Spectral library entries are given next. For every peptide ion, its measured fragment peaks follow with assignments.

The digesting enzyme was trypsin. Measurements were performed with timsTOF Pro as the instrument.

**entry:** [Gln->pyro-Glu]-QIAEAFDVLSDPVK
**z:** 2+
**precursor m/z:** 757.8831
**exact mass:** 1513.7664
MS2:
mz[219.11]=0.065 "internal AF";
mz[263.10]=0.089 "internal FD";
mz[268.16]=0.137 "a3";
mz[272.13]=0.107;
mz[273.38]=0.065;
mz[284.16]=0.076;
mz[296.15]=0.081;
mz[296.16]=0.072 "b3";
mz[297.17]=0.126;
mz[320.16]=0.067;
mz[326.23]=0.073;
mz[343.23]=0.231 "y3";
mz[397.21]=0.121;
mz[405.21]=0.067;
mz[415.22]=0.090;
mz[417.17]=0.102;
mz[425.20]=0.550 "b4";
mz[425.27]=0.065;
mz[433.20]=0.078 "internal AFDV";
mz[433.22]=0.068;
mz[458.26]=0.266 "y4";
mz[464.17]=0.058;
mz[496.23]=0.699 "b5";
mz[512.27]=0.089;
mz[517.20]=0.087;
mz[529.26]=0.070;
mz[529.28]=0.077;
mz[535.25]=0.062;
mz[537.52]=0.052;
mz[544.24]=0.067;
mz[545.29]=0.746 "y5";
mz[546.21]=0.059;
mz[546.30]=0.053;
mz[547.30]=0.133;
mz[560.74]=0.096;
mz[562.28]=0.092;
mz[573.23]=0.082;
mz[628.57]=0.048;
mz[640.36]=0.065 "y6-18";
mz[643.30]=0.164 "b6";
mz[658.37]=0.845 "y6";
mz[659.39]=0.055;
mz[660.39]=0.074;
mz[675.65]=0.053;
mz[676.33]=0.069;
mz[678.31]=0.061;
mz[712.33]=0.060;
mz[720.31]=0.063;
mz[748.34]=0.053;
mz[791.42]=0.053;
mz[829.41]=0.065;
mz[855.44]=0.050 "y8-17";
mz[856.41]=0.063;
mz[857.40]=0.078 "b8";
mz[872.43]=0.092;
mz[872.46]=0.705 "y8";
mz[874.46]=0.086;
mz[882.43]=0.059;
mz[1019.53]=1.000 "y9";
mz[1021.51]=0.098;
mz[1090.56]=0.644 "y10";
mz[1092.56]=0.071;
mz[1219.62]=0.200 "y11";
mz[1292.65]=0.094
Estimated probability: 99%

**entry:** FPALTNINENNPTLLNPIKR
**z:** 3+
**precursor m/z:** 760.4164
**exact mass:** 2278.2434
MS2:
mz[253.18]=0.155;
mz[286.12]=0.172;
mz[370.74]=0.155 "y6(2+)";
mz[401.25]=0.156 "a4";
mz[429.22]=0.272;
mz[429.25]=0.165 "b4";
mz[443.20]=0.171;
mz[492.74]=0.173;
mz[500.76]=0.188;
mz[509.30]=0.244;
mz[513.36]=0.219 "y4";
mz[526.33]=0.844 "y9(2+)";
mz[530.30]=0.347 "b5";
mz[559.31]=0.196;
mz[571.29]=0.170;
mz[578.78]=0.176;
mz[580.51]=0.171;
mz[584.36]=0.167;
mz[592.30]=0.161;
mz[594.33]=0.201;
mz[599.32]=0.203;
mz[610.34]=0.181;
mz[612.33]=0.303;
mz[615.57]=0.177;
mz[626.31]=0.208 "b6-18";
mz[627.39]=0.746 "y5";
mz[633.83]=0.175;
mz[637.38]=0.230;
mz[696.82]=0.160;
mz[704.31]=0.172;
mz[705.39]=0.243;
mz[705.72]=0.327;
mz[706.04]=0.250;
mz[711.39]=0.454 "y19(3+)";
mz[711.72]=1.000 "y19(3+) iso1";
mz[717.05]=0.171;
mz[730.42]=0.166;
mz[732.05]=0.170;
mz[738.35]=0.272;
mz[740.47]=0.716 "y6";
mz[746.40]=0.197;
mz[751.34]=0.172;
mz[755.06]=0.311;
mz[757.41]=0.438 "b7";
mz[762.41]=0.220;
mz[763.62]=0.187;
mz[845.44]=0.197;
mz[853.55]=0.525 "y7";
mz[863.46]=0.157;
mz[869.41]=0.161;
mz[871.47]=0.225 "b8";
mz[872.46]=0.368;
mz[875.47]=0.253 "y15(2+)";
mz[913.40]=0.182;
mz[925.99]=0.366 "y16(2+)";
mz[954.61]=0.158 "y8";
mz[955.61]=0.244;
mz[982.42]=0.177;
mz[983.44]=0.670;
mz[1018.57]=0.238;
mz[1051.65]=0.989 "y9";
mz[1076.53]=0.294;
mz[1089.43]=0.158;
mz[1114.55]=0.173 "b10"
Estimated probability: 99%

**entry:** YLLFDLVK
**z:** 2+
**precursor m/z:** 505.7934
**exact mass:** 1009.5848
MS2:
mz[199.70]=0.033;
mz[227.17]=0.043;
mz[229.11]=0.050;
mz[233.16]=0.033;
mz[246.18]=0.049 "y2";
mz[249.16]=0.122 "a2";
mz[261.17]=0.043;
mz[262.06]=0.036;
mz[263.10]=0.117;
mz[277.15]=0.057 "b2";
mz[278.16]=0.031;
mz[303.17]=0.041;
mz[318.15]=0.029;
mz[328.18]=0.101 "internal DLV";
mz[342.20]=0.054;
mz[347.72]=0.037;
mz[357.19]=0.029;
mz[359.26]=0.108 "y3";
mz[359.29]=0.056;
mz[364.70]=0.035;
mz[376.18]=0.748 "internal LFD";
mz[378.75]=0.031;
mz[424.26]=0.037 "y7(2+)";
mz[441.28]=0.035;
mz[443.26]=0.039;
mz[457.24]=0.031;
mz[458.24]=0.029;
mz[461.27]=0.040;
mz[461.28]=0.045;
mz[466.23]=0.028;
mz[471.26]=0.038;
mz[472.24]=0.047;
mz[474.29]=0.237 "y4";
mz[474.31]=0.035;
mz[475.26]=0.098;
mz[476.25]=0.076;
mz[489.27]=0.298 "internal LLFD";
mz[495.28]=0.034;
mz[499.25]=0.051;
mz[543.31]=0.090;
mz[560.33]=0.031;
mz[570.32]=0.041;
mz[574.35]=0.121;
mz[588.33]=0.098;
mz[588.34]=0.038;
mz[600.32]=0.043;
mz[602.35]=0.029;
mz[602.36]=0.038;
mz[603.34]=0.028 "y5-18";
mz[606.23]=0.058;
mz[621.35]=0.373 "y5";
mz[624.86]=0.044;
mz[626.73]=0.040;
mz[628.40]=0.030;
mz[631.34]=0.045;
mz[654.34]=0.029;
mz[701.39]=0.042;
mz[719.40]=0.036;
mz[730.45]=0.040;
mz[734.44]=1.000 "y6";
mz[847.50]=0.054;
mz[847.52]=0.193 "y7";
mz[849.51]=0.090;
mz[858.51]=0.029
Estimated probability: 99%